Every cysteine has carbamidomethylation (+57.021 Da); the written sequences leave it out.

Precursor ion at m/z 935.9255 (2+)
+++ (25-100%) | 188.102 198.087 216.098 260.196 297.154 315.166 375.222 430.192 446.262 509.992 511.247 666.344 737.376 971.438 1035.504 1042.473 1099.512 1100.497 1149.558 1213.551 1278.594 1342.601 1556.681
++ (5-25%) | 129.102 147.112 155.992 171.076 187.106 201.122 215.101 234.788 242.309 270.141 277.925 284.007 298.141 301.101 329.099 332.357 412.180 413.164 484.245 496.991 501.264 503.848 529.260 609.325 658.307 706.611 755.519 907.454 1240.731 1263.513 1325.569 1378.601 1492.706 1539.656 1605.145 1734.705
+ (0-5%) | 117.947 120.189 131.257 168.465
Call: NTVDVENGASM[Oxidation]AGYADLK
How sure: 99%
Not ruled out: none close
Mods: oxidation on M11
Theoretical neutral mass: 1869.8415 Da
Matched intensity: 79%
Bond coverage: 15 of 17
Protein's organism: Homo sapiens
Marked peaks: y1-H2O = 129.102 | y1 = 147.112 | internal-VD-CO = 187.106 | a2 = 188.102 | b2-H2O = 198.087 | internal-TV = 201.122 | internal-VD = 215.101 | b2 = 216.098 | y2 = 260.196 | b3-H2O = 297.154 | b3-NH3 = 298.141 | b3 = 315.166 | y3 = 375.222 | b4-H2O = 412.180 | b4-NH3 = 413.164 | b4 = 430.192 | y4 = 446.262 | a5 = 501.264 | b5-H2O = 511.247 | b5 = 529.260 | y5 = 609.325 | b6 = 658.307 | y6 = 666.344 | y7 = 737.376 | y9-CH4SO = 907.454 | y9 = 971.438 | y11-CH4SO = 1035.504 | y10 = 1042.473 | y11 = 1099.512 | y12-CH4SO = 1149.558 | y12 = 1213.551 | y13-CH4SO = 1278.594 | y13-NH3 = 1325.569 | y13 = 1342.601 | y15-NH3 = 1539.656 | y15 = 1556.681

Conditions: Sample: Homo sapiens. The digestion used trypsin. Ions fragmented via HCD.